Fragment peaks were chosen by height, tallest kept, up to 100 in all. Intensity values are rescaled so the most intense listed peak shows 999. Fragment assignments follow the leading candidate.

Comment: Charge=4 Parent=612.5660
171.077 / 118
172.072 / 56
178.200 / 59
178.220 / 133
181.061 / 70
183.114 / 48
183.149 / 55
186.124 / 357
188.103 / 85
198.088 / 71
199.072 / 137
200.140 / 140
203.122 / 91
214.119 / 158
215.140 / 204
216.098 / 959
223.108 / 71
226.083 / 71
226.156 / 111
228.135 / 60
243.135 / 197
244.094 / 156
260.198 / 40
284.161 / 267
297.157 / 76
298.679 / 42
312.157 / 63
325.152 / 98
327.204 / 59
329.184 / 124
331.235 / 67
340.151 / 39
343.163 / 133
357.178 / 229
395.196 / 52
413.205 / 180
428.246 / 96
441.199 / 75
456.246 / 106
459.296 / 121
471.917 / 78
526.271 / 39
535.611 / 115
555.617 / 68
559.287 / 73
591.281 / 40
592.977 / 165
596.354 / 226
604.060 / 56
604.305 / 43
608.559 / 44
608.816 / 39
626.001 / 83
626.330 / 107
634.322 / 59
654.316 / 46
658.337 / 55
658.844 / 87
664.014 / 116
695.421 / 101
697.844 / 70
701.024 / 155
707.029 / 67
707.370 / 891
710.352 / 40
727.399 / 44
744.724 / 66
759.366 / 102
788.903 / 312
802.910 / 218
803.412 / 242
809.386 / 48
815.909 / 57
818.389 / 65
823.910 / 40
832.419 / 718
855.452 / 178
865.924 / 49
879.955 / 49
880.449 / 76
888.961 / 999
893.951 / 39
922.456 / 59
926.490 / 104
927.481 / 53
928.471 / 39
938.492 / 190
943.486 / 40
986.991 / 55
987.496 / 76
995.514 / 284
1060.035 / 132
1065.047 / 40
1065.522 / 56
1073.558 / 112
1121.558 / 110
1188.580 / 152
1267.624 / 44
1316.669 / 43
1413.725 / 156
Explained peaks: y(2)+ +LK at 260.198, y(3)+ +A at 331.235, y(4)+ +Q at 459.296, y(5)+ +H at 596.354, y(5)++ at 298.679, y(6)+ +V at 695.421, y(7)+ +C[Carbamidomethyl] at 855.452, y(8)+ +A at 926.490, y(9)+ +F at 1073.558, y(10)+ +D at 1188.580, y(11)+ +K at 1316.669, y(11)++ at 658.844, y(12)+ +P at 1413.725, y(12)++ at 707.370, y(12)+++ at 471.917, y(13)++ +Y at 788.903, y(13)+++ at 526.271, y(14)++ +S at 832.419, y(15)++ +L at 888.961, y(15)+++ at 592.977, y(16)++ +V at 938.492, y(16)+++ at 626.001, y(17)++ +N at 995.514, y(17)+++ at 664.014, y(18)++ +E at 1060.035, y(18)+++ at 707.029, y(19)+++ +L at 744.724, b(2)+ +TN at 216.098, b(3)+ +L at 329.184, y(14)-NH3++ at 823.910, y(15)-H2O++ at 879.955, y(15)-NH3++ at 880.449, b(2)-H2O+ at 198.088, b(2)-NH3+ at 199.072, b(3)-NH3+ at 312.157, b(4)-NH3+ at 441.199, b(6)-NH3+ at 654.316, a(2)+ at 188.103, int(NV-CO) at 186.124, int(NL-CO) at 200.140, int(NV) at 214.119, int(LE-CO) at 215.140, int(EN-H2O) at 226.083, int(PK) at 226.156, int(NL) at 228.135, int(LE) at 243.135, int(EN) at 244.094, int(ENV-H2O) at 325.152, int(NVL) at 327.204, int(ENV) at 343.163, int(NLE) at 357.178, int(LENV) at 456.246, int(PKDFA) at 559.287
Top hit: TNLENVLSYPKDFAC[Carbamidomethyl]VHQALK
Estimated confidence: confident
Precursor mass error: +1.4 ppm
Cleavages seen: 18 of 20
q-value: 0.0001
Measured neutral mass: 2446.235 Da

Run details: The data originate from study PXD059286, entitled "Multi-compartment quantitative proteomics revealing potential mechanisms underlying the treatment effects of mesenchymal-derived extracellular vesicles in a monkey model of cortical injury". Biological source: Macaca mulatta. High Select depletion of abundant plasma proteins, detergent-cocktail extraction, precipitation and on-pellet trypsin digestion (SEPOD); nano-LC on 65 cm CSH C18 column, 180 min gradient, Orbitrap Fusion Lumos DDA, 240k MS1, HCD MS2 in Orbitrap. Protease: trypsin. The measurements used Orbitrap Fusion Lumos as the mass spectrometer and HCD for fragmentation.